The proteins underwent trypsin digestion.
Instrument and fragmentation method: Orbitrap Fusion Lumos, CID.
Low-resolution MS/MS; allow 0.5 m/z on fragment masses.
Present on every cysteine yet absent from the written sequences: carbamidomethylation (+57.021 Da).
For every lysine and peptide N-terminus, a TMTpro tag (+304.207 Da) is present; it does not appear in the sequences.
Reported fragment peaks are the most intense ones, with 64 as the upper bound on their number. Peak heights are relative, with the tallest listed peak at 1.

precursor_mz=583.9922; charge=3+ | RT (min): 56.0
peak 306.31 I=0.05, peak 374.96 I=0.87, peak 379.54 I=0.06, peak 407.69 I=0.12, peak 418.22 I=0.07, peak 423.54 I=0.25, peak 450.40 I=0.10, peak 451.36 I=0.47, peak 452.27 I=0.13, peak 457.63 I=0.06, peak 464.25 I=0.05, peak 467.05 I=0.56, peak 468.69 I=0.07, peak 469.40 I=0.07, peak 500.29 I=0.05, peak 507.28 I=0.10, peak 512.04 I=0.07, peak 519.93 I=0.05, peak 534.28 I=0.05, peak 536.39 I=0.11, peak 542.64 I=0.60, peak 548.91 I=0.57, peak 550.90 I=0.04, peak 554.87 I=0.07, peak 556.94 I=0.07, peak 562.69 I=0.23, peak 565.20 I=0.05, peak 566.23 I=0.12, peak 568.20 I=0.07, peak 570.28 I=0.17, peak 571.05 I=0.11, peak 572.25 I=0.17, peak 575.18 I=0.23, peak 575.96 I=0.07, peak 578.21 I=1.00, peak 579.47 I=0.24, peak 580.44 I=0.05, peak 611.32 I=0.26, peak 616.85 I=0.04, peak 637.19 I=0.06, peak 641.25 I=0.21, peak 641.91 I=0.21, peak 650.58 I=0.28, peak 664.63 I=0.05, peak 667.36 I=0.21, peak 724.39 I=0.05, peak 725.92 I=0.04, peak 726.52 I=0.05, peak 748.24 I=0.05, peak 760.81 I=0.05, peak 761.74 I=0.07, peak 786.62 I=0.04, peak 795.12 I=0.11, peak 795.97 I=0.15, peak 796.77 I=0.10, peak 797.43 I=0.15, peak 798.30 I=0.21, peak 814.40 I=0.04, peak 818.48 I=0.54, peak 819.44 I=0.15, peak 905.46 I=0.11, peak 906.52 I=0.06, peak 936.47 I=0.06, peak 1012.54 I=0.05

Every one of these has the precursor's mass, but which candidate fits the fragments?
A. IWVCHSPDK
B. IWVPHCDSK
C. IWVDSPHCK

C: IWVDSPHCK. How many b and y ions match? 5 for A, 6 for B and 12 for C.

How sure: 95%
Fragment ions: y(3)++ 374.96, b(1) 418.22, y(4)++ 423.54, y(1) 451.36, y(1) M+1 452.27, y(5)++ 467.05, b(7)++ 570.28, prec-H2O+++ 578.21, y(2) 611.32, b(8)++ 650.58, b(4) 818.48, b(4) M+1 819.44, b(5) 905.46, b(5) M+1 906.52